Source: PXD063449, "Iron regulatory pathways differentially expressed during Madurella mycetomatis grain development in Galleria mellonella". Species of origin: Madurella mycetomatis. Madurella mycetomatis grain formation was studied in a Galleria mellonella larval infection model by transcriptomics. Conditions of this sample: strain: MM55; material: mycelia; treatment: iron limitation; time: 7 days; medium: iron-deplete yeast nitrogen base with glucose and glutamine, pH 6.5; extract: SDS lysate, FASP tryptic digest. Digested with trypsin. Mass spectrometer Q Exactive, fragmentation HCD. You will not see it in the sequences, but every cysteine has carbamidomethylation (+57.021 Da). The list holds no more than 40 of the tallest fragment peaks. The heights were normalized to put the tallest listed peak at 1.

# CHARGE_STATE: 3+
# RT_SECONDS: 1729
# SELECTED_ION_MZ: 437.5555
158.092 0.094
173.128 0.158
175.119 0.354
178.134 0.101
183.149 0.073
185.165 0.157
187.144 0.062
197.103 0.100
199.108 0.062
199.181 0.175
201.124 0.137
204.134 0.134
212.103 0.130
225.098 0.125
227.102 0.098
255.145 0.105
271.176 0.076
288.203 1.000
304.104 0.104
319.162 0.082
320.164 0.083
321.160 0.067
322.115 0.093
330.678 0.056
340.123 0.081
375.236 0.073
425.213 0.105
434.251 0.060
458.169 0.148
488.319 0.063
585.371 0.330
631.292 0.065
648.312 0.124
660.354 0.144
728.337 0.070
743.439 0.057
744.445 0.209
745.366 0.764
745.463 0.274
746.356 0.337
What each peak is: 175.119 = y1+; 288.203 = y2+; 648.312 = y5+; 745.366 = y6+; 158.092 = y1-NH3+; 271.176 = y2-NH3+; 631.292 = y5-NH3+; 728.337 = y6-NH3+; 199.181 = a2+; 197.103 = int. SH-CO; 212.103 = int. PN; 225.098 = int. SH; 322.115 = int. DSH-H2O; 340.123 = int. DSH; 458.169 = int. PNMD
Putative peptide: LLDSHPNMDLR, 90%
Molecular formula: C55H91N17O18S
Precursor error: -0.2 ppm
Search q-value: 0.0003
Protein match: Protein arg-6, mitochondrial (MMYC01_207292, A0A175VYM0)
Residues: 579-589
Protein's organism: Madurella mycetomatis